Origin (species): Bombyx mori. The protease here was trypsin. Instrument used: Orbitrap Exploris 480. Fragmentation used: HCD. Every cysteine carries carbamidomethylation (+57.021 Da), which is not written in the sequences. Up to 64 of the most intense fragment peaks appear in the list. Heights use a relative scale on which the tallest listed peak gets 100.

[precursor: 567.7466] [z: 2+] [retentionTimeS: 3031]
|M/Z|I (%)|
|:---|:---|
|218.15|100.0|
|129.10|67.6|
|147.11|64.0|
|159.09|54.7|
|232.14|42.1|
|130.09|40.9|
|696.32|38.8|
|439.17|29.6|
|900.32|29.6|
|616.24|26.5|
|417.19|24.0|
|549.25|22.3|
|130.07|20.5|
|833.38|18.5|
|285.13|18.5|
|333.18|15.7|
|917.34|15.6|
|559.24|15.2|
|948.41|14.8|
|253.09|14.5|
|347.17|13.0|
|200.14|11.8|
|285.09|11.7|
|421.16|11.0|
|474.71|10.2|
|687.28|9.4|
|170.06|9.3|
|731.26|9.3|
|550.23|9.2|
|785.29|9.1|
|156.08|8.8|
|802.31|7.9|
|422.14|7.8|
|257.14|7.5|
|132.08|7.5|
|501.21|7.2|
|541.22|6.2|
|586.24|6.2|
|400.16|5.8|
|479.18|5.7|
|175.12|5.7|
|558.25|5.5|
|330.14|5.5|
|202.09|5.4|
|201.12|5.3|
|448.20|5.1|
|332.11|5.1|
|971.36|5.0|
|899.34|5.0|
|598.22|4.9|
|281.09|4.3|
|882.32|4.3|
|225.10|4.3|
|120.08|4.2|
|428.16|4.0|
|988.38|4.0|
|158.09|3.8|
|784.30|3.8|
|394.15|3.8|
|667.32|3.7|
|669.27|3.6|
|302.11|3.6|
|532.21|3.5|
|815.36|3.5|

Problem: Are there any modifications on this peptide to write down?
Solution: No, nothing to report.

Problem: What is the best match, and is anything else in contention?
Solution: WDHFTDDAK
Chance of being right: 99%

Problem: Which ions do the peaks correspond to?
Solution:
| m/z | ion |
|---|---|
| 218.15 | y2 |
| 129.10 | y1-H2O |
| 147.11 | y1 |
| 159.09 | immonium W |
| 130.09 | y1-NH3 |
| 696.32 | y6 |
| 439.17 | b3 |
| 417.19 | y7(2+) |
| 549.25 | y5 |
| 833.38 | y7 |
| 285.13 | internal HF |
| 333.18 | y3 |
| 917.34 | b7 |
| 559.24 | prec-NH3(2+) |
| 948.41 | y8 |
| 253.09 | internal DH |
| 200.14 | y2-H2O |
| 421.16 | b3-H2O |
| 474.71 | y8(2+) |
| 802.31 | b6 |
| 257.14 | internal HF-CO |
| 501.21 | internal DHFT |
| 586.24 | b4 |
| 400.16 | internal DHF |
| 479.18 | internal FTDD |
| 558.25 | a4 |
| 201.12 | y2-NH3 |
| 448.20 | y4 |
| 332.11 | internal TDD |
| 899.34 | b7-H2O |
| 225.10 | internal DH-CO |
| 120.08 | immonium F |
| 988.38 | b8 |
| 302.11 | b2 |
| 815.36 | y7-H2O |

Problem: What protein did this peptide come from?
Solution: Egg-specific protein (693022, Q17219), residues 161 to 169.